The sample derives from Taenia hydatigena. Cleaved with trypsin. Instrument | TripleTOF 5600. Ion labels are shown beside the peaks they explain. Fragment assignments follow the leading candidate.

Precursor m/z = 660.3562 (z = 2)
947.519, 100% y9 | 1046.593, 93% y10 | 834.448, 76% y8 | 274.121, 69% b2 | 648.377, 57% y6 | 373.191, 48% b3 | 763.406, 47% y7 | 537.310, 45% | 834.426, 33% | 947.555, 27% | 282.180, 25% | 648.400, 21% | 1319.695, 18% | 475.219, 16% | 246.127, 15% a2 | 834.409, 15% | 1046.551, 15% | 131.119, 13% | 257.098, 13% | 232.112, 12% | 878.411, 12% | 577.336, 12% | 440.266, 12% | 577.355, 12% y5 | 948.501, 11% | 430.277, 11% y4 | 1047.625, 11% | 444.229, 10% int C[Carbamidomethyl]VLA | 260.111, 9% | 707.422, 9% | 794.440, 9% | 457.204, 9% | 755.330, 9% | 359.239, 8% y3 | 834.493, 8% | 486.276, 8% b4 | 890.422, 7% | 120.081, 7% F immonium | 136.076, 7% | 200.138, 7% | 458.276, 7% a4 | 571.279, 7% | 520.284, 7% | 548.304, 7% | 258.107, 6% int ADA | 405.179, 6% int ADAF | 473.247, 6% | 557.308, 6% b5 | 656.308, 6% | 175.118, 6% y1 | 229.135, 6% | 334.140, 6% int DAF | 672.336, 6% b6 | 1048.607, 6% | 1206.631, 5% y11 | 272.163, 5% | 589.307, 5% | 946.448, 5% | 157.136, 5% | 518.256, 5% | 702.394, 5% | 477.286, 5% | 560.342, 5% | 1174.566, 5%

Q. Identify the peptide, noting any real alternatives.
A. LC[Carbamidomethyl]VLADAFALAR
Est. probability: 99%
Other contenders: none

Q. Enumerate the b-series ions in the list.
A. b2, b3, b4, b5 and b6.

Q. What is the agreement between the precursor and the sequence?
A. The expected m/z is 660.3606, making the error -6.7 ppm.